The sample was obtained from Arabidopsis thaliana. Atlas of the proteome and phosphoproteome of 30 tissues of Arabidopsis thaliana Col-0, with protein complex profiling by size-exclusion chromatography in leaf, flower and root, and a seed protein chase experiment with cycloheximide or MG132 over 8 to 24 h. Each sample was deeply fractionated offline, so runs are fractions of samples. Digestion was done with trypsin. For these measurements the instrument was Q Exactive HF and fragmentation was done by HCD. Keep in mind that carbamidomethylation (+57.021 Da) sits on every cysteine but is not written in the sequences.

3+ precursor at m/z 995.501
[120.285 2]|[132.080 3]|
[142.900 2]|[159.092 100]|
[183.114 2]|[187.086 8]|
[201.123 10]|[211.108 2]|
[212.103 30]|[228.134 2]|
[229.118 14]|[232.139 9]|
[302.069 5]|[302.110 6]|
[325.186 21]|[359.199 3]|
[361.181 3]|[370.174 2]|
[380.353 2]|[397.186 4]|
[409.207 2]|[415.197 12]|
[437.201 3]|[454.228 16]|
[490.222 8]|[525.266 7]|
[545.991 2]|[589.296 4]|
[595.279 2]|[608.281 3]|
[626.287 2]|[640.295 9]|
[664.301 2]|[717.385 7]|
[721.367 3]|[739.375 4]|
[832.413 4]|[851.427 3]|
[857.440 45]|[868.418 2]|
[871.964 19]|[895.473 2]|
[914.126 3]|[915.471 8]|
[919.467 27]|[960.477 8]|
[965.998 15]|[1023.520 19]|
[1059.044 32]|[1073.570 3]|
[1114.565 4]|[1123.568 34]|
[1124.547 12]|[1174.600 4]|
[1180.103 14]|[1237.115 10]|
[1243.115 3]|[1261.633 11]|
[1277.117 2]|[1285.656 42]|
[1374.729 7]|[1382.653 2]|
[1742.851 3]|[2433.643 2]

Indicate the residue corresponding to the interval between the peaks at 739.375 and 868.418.
Here the gap is 129.043, a match for glutamate (E) with its residue mass of 129.043.

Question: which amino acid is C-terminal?
Arginine (R)

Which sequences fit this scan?
EVWPNLEADTSPSALLSTLQDKVEEGR - 0.99

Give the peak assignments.
mz,ion
232.139,y2+ +GR
361.181,y3+ +E
490.222,y4+ +E
589.296,y5+ +V
717.385,y6+ +K
359.199,y6++
832.413,y7+ +D
960.477,y8+ +Q
1073.570,y9+ +L
1174.600,y10+ +T
1261.633,y11+ +S
1374.729,y12+ +L
871.964,y16++
915.471,y17++ +S
965.998,y18++ +T
1023.520,y19++ +D
1059.044,y20++ +A
1123.568,y21++ +E
1180.103,y22++ +L
1237.115,y23++ +N
1285.656,y24++ +P
857.440,y24+++
229.118,b2+ +EV
415.197,b3+ +W
626.287,b5+ +PN
739.375,b6+ +L
868.418,b7+ +E
1114.565,y21-H2O++
1277.117,y24-NH3++
211.108,b2-H2O+
397.186,b3-H2O+
608.281,b5-H2O+
721.367,b6-H2O+
201.123,a2+
212.103,int. PN
228.134,int. NL
325.186,int. PNL
454.228,int. PNLE
525.266,int. PNLEA
640.295,int. PNLEAD
159.092,immonium W